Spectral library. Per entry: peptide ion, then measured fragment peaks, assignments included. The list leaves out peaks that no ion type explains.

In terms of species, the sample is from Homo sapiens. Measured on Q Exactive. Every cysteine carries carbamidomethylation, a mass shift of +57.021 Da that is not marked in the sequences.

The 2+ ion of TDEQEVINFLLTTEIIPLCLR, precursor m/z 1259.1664
175.118 7 y1
448.235 8 y3
603.225 23 b5
658.369 100 y5
702.298 19 b6
703.293 10 b6 isotope
771.454 19 y6
1013.592 10 y8
1076.482 16 b9
1114.627 12 y9
1215.673 38 y10
1328.747 22 y11
1329.767 16 y11 isotope
1441.840 15 y12
1442.844 18 y12 isotope
1588.891 14 y13
1589.915 11 y13 isotope
1702.955 30 y14
1703.985 41 y14 isotope
1704.965 11 y14 2nd isotope
1816.045 13 y15
1817.022 21 y15 isotope
Estimated confidence: 99%

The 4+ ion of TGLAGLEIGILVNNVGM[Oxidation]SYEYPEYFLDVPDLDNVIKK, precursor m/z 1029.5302
328.161 15 internal VNN
343.200 9 b4
380.143 10 internal SYE
382.205 9 b5-H2O
390.165 13 internal EYP
485.309 21 a6
513.305 27 b6
537.232 11 internal PEYF
601.407 14 y5
642.339 14 b7
716.423 11 y6
755.425 18 b8
765.344 20 internal PEYFLD
794.434 12 b9-H2O
812.448 20 b9
829.509 15 y7
925.535 38 b10
953.003 24 y16(2+)
953.503 42 y16(2+) isotope
1034.537 19 y17(2+)
1038.616 18 b11
1041.596 100 y9
1140.651 26 y10
1255.693 33 y11
1326.130 23 y22(2+)
1326.631 55 y22(2+) isotope
1368.764 18 y12
1515.844 17 y13
1678.889 14 y14
1904.986 29 y16
Estimated confidence: 99%

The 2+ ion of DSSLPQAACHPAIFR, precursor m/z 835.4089
120.080 5 immonium F
175.118 8 y1
185.055 4 b2-H2O
203.066 4 b2
211.144 3 internal LP
226.118 15 internal PQ
272.087 48 b3-H2O
290.097 18 b3
297.155 11 internal PQA
322.187 7 y2
368.191 4 internal PQAA
385.171 13 b4-H2O
403.182 4 b4
521.769 3 y9(2+)
577.283 3 y10-NH3(2+)
585.798 4 y10(2+)
603.361 22 y5
625.809 4 y11-NH3(2+)
634.320 100 y11(2+)
665.283 4 internal PQAACH
690.866 5 y12(2+)
740.419 8 y6
900.451 14 y7
971.490 22 y8
1042.524 17 y9
1170.581 8 y10
1267.634 70 y11
1348.622 3 b13
Estimated confidence: 99%

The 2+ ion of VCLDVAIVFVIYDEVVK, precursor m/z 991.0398
147.113 7 y1
215.102 7 internal DV
232.111 22 a2
246.126 13 internal CL-CO
246.180 10 y2
247.143 9 internal VF
260.106 100 b2
274.121 20 internal CL
284.195 11 internal VAI
286.139 12 internal DVA
328.188 9 internal LDV
344.143 8 internal DEV
345.248 7 y3
346.212 10 internal VFV
360.226 9 internal IVF
373.189 19 b3
383.265 6 internal VAIV
389.148 71 internal CLD
399.222 19 internal LDVA
408.139 6 internal YDE
431.265 6 internal AIVF
459.296 9 internal IVFV
460.226 16 a4
474.291 22 y4
488.216 75 b4
507.205 10 internal YDEV
587.285 15 b5
589.319 18 y5
658.321 30 b6
752.380 32 y6
771.405 18 b7
865.465 31 y7
964.535 23 y8
1111.599 58 y9
1210.669 68 y10
1323.756 42 y11
1394.791 59 y12
1493.848 13 y13
1608.892 17 y14
1721.961 15 y15
Estimated confidence: 99%